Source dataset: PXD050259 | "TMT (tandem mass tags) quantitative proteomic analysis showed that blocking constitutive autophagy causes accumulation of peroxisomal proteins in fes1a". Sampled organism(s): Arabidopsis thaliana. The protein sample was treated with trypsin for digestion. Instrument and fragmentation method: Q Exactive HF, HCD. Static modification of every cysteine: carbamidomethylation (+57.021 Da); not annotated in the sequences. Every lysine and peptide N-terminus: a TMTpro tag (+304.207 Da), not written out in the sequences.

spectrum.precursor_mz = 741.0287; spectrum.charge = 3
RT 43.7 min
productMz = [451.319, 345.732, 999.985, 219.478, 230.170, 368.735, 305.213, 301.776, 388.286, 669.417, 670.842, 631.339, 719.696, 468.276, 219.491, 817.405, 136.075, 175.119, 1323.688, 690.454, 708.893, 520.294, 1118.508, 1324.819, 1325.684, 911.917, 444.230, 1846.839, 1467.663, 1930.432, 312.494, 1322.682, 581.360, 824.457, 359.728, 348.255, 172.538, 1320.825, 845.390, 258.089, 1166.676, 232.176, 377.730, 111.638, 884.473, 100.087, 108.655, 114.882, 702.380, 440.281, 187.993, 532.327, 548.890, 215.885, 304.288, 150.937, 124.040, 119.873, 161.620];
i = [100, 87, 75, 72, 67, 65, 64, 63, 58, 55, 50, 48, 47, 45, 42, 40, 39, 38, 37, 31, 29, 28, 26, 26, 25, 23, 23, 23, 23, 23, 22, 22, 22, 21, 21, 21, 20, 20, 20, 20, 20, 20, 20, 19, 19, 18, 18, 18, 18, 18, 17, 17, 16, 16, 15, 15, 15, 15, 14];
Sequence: YYADGEDAYDM[Oxidation]RK, probability 99%
Molecular formula: C85[13C]14H147N19[15N]4O32S
Mass error: -0.5 ppm
Matched intensity: 29%
Observed mass: 2220.064 Da
Stretches of unproven order: G5-D10, M11-R12
Labelled peaks: 136.075 is imm(Y); 305.213 is whole tag; 345.732 is y3-CH4SO++; 377.730 is y3++; 440.281 is a1; 451.319 is y1; 468.276 is b1; 631.339 is b2; 690.454 is y3-CH4SO; 702.380 is b3; 719.696 is precursor-CH4SO+++; 817.405 is b4